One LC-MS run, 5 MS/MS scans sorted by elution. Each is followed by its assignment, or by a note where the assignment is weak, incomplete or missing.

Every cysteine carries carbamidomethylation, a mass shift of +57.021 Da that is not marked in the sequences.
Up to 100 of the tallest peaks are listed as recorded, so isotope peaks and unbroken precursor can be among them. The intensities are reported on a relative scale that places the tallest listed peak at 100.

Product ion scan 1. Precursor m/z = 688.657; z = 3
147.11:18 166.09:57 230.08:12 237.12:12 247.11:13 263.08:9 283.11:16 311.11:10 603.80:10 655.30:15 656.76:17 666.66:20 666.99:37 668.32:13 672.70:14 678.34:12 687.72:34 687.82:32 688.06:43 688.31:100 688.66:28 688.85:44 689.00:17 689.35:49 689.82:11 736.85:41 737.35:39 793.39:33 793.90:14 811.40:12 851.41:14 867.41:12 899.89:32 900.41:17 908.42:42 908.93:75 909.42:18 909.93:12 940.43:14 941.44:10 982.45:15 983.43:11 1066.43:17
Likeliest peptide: VM(ox)DDIHEGTRQEATNTTK picked at isotope +2, high
Molecular formula: C82H136N26O34S; Matched intensity: 28%; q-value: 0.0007
Fragment ions: 147.11 y1 +K | 603.80 y11^2 | 668.32 y12^2 +E | 736.85 y13^2 +H | 793.39 y14^2 +I | 908.42 y16^2 +DD | 247.11 b2 +VM(ox) | 737.35 y13^2+i | 793.90 y14^2+i | 908.93 y16^2+i

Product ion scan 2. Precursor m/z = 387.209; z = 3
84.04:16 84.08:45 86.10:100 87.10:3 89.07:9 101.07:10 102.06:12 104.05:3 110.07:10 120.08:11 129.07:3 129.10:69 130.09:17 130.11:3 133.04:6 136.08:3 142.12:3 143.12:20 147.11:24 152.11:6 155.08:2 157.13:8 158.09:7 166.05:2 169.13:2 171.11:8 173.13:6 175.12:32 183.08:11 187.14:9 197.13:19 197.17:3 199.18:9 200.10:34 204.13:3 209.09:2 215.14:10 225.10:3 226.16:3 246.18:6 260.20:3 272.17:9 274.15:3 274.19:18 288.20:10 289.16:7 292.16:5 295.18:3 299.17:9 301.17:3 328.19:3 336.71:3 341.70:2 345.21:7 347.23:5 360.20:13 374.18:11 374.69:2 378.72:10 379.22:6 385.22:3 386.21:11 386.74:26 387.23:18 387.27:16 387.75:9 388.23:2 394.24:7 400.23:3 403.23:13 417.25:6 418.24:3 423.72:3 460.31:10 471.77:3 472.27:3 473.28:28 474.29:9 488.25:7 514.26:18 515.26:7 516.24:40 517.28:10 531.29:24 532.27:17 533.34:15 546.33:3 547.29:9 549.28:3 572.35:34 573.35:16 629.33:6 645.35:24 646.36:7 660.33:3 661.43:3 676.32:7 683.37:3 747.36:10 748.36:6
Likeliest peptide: QLAVAEEDRK picked at isotope +1, very high
Molecular formula: C48H83N15O18; Matched intensity: 33%; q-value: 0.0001
Fragment ions: 147.11 y1 +K | 152.11 y2^2 +R | 418.24 y3 +D | 547.29 y4 +E | 676.32 y5 +E | 747.36 y6 +A | 374.18 y6^2 | 423.72 y7^2 +V | 129.10 y1-H2O | 130.09 y1-NH3 | 400.23 y3-H2O | 295.18 b3-H2O | 394.24 b4-H2O | 101.07 a1 | 84.04 Imm-E-H2O | 84.08 Imm-K-NH3 | 86.10 Imm-L/I | 102.06 Imm-E | 87.10 Imm-L/I+i | 130.11 y1-H2O+i | 374.69 y6^2+i | 748.36 y6+i

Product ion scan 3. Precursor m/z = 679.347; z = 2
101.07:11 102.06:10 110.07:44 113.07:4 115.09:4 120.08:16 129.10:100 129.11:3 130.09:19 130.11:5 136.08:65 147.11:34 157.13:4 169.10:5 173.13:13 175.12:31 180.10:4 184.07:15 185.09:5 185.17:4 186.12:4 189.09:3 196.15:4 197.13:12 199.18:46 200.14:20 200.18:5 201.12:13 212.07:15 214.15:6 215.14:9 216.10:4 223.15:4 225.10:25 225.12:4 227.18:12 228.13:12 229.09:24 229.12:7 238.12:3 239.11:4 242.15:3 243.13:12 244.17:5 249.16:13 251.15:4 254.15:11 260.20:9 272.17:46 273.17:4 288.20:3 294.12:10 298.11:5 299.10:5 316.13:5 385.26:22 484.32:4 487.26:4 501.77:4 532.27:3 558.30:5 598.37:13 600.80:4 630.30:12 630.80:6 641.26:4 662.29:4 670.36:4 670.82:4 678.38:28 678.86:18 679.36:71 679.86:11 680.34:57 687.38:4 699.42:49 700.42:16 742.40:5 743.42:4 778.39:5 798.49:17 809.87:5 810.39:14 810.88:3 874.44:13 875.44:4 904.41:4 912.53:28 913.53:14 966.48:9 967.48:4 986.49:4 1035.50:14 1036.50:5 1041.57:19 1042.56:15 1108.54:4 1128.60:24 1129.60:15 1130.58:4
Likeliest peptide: NNSENVTNVLPR picked at isotope +1, very high
Molecular formula: C55H93N19O21; Matched intensity: 28%; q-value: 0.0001
Fragment ions: 175.12 y1 +R | 272.17 y2 +P | 385.26 y3 +L | 484.32 y4 +V | 598.37 y5 +N | 699.42 y6 +T | 912.53 y8 +NV | 1041.57 y9 +E | 1128.60 y10 +S | 229.09 b2 +NN | 316.13 b3 +S | 212.07 b2-NH3 | 298.11 b3-H2O | 299.10 b3-NH3 | 641.26 b6-NH3 | 102.06 Imm-E | 129.11 Imm-R | 273.17 y2+i | 700.42 y6+i | 913.53 y8+i | 1042.56 y9+i | 1129.60 y10+i

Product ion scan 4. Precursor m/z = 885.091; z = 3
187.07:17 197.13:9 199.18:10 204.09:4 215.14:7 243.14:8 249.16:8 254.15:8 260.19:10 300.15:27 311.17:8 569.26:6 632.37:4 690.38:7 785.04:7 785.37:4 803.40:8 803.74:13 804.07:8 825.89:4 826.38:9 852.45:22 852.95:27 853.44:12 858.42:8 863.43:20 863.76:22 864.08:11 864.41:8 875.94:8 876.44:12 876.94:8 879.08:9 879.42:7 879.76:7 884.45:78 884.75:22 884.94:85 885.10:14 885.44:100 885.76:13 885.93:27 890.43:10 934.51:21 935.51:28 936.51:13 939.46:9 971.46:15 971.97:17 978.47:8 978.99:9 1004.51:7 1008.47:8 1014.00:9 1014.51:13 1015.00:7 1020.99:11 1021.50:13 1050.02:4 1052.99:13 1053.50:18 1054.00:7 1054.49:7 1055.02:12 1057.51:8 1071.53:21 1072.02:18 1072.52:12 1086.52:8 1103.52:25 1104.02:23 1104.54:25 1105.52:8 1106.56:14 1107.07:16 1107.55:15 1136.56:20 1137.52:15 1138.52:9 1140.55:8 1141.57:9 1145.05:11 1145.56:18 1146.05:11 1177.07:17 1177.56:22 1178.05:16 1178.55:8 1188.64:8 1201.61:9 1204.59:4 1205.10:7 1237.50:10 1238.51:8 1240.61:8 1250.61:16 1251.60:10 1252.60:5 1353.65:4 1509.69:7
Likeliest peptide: DALFTYYKQEHREEMM(ox)LLYR picked at isotope +1, low; else DALFTYYKQEHREEM(ox)MLLYR picked at isotope +1, very low
Positional isomers that this scan does not fully resolve.
Fragment ions, taking the likeliest candidate: 971.46 y7 | 825.89 y12^2 | 1052.99 y15^2 +YYK | 1103.52 y16^2 +T | 1177.07 y17^2 +F | 785.04 y17^3 | 187.07 b2 +DA | 300.15 b3 +L | 1071.53 y16-CH4SO^2 | 1145.05 y17-CH4SO^2 | 879.08 precursor-NH3^3 | 884.75 precursor^3 | 785.37 y17^3+i | 826.38 y12^2+i | 879.42 precursor-NH3^3+i | 879.76 precursor-NH3^3+2i | 1053.50 y15^2+i | 1054.00 y15^2+2i | 1054.49 y15^2+3i | 1072.02 y16-CH4SO^2+i | 1072.52 y16-CH4SO^2+2i | 1104.02 y16^2+i | 1145.56 y17-CH4SO^2+i

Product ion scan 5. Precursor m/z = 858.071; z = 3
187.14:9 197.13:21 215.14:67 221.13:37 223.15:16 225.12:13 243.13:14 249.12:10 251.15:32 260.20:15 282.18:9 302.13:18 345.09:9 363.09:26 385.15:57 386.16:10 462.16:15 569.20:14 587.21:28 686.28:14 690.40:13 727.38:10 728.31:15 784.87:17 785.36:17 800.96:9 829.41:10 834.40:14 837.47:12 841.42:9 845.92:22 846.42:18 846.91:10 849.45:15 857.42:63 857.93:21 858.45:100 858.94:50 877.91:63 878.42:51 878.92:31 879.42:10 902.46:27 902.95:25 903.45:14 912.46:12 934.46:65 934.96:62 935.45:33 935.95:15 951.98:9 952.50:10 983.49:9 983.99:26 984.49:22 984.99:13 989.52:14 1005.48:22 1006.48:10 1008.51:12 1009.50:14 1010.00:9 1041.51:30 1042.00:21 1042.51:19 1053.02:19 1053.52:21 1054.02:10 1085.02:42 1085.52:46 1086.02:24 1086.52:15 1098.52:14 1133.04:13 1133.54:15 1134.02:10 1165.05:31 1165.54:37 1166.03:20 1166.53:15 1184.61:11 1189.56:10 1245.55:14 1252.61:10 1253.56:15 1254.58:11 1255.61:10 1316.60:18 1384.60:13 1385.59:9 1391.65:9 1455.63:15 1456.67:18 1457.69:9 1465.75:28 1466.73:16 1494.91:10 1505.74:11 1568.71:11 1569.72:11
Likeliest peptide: ELCSDVISVLAMTM(ox)GENRECLK picked at isotope +1, very high
Molecular formula: C104H179N29O38S4; Matched intensity: 61%; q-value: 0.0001; Source protein: 26S proteasome non-ATPase regulatory subunit 2 (100121377, A0A7M7GEY0); Protein positions: 102-123; Species: Nasonia vitripennis
Fragment ions: 260.20 y2 +LK | 1005.48 y8 | 1253.56 y10 +TM(ox) | 1384.60 y11 +M | 1455.63 y12 +A | 1568.71 y13 +L | 784.87 y13^2 | 834.40 y14^2 +V | 877.91 y15^2 +S | 934.46 y16^2 +I | 983.99 y17^2 +V | 1041.51 y18^2 +D | 1085.02 y19^2 +S | 1165.05 y20^2 +C | 243.13 b2 +EL | 1189.56 y10-CH4SO | 1391.65 y12-CH4SO | 845.92 y15-CH4SO^2 | 902.46 y16-CH4SO^2 | 1009.50 y18-CH4SO^2 | 1053.02 y19-CH4SO^2 | 1133.04 y20-CH4SO^2 | 225.12 b2-H2O | 385.15 b3-H2O | 587.21 b5-H2O | 686.28 b6-H2O | 215.14 a2 | 302.13 int. SDV | 345.09 int. CSD-H2O | 363.09 int. CSD | 462.16 int. CSDV | 386.16 b3-H2O+i | 785.36 y13^2+i | 846.42 y15-CH4SO^2+i | 846.91 y15-CH4SO^2+2i | 878.42 y15^2+i | 878.92 y15^2+2i | 879.42 y15^2+3i | 902.95 y16-CH4SO^2+i | 903.45 y16-CH4SO^2+2i | 934.96 y16^2+i | 935.45 y16^2+2i | 935.95 y16^2+3i | 984.49 y17^2+i | 984.99 y17^2+2i | 1006.48 y8+i | 1010.00 y18-CH4SO^2+i | 1042.00 y18^2+i | 1042.51 y18^2+2i | 1053.52 y19-CH4SO^2+i | 1054.02 y19-CH4SO^2+2i | 1085.52 y19^2+i | 1086.02 y19^2+2i | 1086.52 y19^2+3i | 1133.54 y20-CH4SO^2+i | 1385.59 y11+i

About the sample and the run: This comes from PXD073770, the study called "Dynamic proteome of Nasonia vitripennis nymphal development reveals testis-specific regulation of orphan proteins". Species sampled: Nasonia vitripennis. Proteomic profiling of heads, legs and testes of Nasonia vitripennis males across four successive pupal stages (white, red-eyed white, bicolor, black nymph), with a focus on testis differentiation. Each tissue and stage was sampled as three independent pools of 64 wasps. Protein digestion was performed with trypsin. The mass spectrometer used for acquisition was Q Exactive HF.